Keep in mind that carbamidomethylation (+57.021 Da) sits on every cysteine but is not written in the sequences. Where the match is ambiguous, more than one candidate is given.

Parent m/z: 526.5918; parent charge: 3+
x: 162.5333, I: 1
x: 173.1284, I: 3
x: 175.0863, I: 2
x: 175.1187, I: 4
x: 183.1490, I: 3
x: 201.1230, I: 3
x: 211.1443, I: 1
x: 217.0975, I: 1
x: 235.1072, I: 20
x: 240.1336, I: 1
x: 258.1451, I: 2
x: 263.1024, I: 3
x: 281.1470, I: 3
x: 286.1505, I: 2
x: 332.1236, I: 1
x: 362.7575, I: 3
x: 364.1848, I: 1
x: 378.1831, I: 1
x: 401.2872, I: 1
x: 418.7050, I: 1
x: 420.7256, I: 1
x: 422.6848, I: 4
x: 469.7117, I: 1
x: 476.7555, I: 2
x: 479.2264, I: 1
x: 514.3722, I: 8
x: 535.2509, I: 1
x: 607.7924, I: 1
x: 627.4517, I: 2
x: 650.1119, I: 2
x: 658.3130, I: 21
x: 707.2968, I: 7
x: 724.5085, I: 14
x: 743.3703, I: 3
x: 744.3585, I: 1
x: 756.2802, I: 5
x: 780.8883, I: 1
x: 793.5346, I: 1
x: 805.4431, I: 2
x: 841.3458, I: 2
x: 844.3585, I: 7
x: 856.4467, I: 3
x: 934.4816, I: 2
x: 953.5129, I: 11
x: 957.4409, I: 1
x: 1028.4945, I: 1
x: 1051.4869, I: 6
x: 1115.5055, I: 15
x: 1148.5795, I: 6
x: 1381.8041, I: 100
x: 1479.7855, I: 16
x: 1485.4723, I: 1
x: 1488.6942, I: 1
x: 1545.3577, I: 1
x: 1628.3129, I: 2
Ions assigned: y1 = 175.1187; b2 = 286.1505; y6++ = 362.7575; y3 = 401.2872; y4 = 514.3722; y5 = 627.4517; y6 = 724.5085; b6-H3PO4 = 756.2802; y7-H3PO4 = 793.5346
Proposed peptide: REPS(ph)HS(ph)PILILR (confidence 90%)
Protein match: Serine/arginine repetitive matrix protein 2-like (LOC113053075, A0A6P6KMK8)
Position in protein: 887-898
Neutral mass: 1576.754 Da

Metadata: The material is from Carassius carassius. Conditions of this sample: material: brain; extract: phosphopeptides (TiO2 enrichment). Digest: trypsin. Data were collected on Q Exactive.